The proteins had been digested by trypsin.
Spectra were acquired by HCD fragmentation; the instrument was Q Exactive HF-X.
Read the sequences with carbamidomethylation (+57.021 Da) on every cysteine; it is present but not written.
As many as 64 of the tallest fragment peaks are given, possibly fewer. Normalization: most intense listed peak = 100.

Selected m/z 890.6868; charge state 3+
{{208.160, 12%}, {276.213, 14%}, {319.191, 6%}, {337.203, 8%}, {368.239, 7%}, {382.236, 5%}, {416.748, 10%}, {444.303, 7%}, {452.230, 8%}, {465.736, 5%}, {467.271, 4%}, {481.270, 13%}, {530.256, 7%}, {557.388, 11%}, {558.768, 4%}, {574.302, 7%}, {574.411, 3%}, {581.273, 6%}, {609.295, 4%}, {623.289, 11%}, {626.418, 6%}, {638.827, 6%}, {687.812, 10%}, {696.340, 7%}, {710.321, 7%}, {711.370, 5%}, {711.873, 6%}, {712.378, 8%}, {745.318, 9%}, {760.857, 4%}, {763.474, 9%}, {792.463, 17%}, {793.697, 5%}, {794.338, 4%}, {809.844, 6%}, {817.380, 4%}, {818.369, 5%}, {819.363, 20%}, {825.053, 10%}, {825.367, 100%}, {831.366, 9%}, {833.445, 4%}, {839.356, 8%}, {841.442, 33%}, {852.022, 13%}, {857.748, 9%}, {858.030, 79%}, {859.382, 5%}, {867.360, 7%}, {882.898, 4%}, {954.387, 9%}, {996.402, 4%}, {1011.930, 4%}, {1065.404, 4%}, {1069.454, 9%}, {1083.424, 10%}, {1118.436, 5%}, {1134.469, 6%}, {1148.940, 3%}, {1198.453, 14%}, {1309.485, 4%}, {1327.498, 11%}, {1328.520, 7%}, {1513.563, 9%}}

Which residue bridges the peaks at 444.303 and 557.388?
The two peaks differ by 113.085; this matches leucine or isoleucine (L/I), residue mass 113.084.

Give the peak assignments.
208.160 is y2 +GK[Label:2H(4)] | 337.203 is y3 +E | 452.230 is y4 +D | 581.273 is y5 +E | 710.321 is y6 +E | 839.356 is y7 +E | 954.387 is y8 +D | 1083.424 is y9 +E | 1198.453 is y10 +D | 1327.498 is y11 +E | 1513.563 is y13 +GE | 276.213 is b2 +R[Label:13C(6)]L | 444.303 is b4 +PA | 557.388 is b5 +L | 319.191 is y3-H2O | 1309.485 is y11-H2O | 1148.940 is y20-H3PO4++ | 763.474 is b7-H3PO4 | 382.236 is b7-H3PO4++ | 465.736 is b8-H3PO4++ | 530.256 is b9-H3PO4++ | 558.768 is b10-H3PO4++ | 623.289 is b11-H3PO4++ | 687.812 is b12-H3PO4++ | 809.844 is b14-H3PO4++ | 867.360 is b15-H3PO4++ | 996.402 is b17-H3PO4++ | 1118.436 is b19-H3PO4++ | 858.030 is p-H3PO4+++

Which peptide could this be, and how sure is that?
R[Label:13C(6)]LPALS[Phospho]HS[Phospho]EGEEDEDEEEDEGK[Label:2H(4)] (99%)

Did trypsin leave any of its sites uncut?
No missed sites.

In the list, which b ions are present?
b2, b4 and b5.